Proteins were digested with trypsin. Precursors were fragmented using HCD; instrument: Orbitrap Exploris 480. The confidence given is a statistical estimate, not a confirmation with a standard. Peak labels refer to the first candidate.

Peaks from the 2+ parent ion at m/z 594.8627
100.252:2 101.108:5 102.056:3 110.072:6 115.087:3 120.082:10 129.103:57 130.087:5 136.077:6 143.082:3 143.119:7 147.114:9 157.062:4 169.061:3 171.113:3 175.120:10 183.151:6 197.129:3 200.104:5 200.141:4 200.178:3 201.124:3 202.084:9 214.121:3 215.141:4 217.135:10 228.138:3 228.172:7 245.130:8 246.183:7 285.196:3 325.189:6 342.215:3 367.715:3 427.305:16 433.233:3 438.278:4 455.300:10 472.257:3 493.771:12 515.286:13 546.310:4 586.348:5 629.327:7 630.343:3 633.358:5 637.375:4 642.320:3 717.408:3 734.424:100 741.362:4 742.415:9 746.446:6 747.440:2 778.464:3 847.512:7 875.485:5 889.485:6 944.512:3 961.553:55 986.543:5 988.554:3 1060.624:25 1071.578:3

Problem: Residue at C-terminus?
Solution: R, that is, arginine.

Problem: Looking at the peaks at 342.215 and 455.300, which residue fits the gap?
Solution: The gap amounts to 113.085; the matching residue is leucine or isoleucine (L/I) at residue mass 113.084.

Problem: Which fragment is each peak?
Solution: a1+ = 101.108 | imm Y = 136.077 | y1+ = 175.120 | int. NI-CO = 200.141 | a2+ = 200.178 | int. VN = 214.121 | int. NI = 228.138 | b2+ = 228.172 | b3-NH3+ = 325.189 | b3+ = 342.215 | y6++ = 367.715 | a4+ = 427.305 | b4-NH3+ = 438.278 | b4+ = 455.300 | p-NH3++ = 586.348 | y5+ = 637.375 | y6+ = 734.424 | y7+ = 847.512 | y8+ = 961.553 | y9+ = 1060.624

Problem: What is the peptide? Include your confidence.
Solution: KVNIPSYLVR
Reliability: 99%
Another precursor seems to contribute: SNPFINPGDVK/2 at m/z 594.31, with y1+ = 147.114 | b2+ = 202.084 | y2+ = 246.183 | y5+ = 515.286 | y6+ = 629.327 | y7+ = 742.415 | y8+ = 889.485 | y9+ = 986.543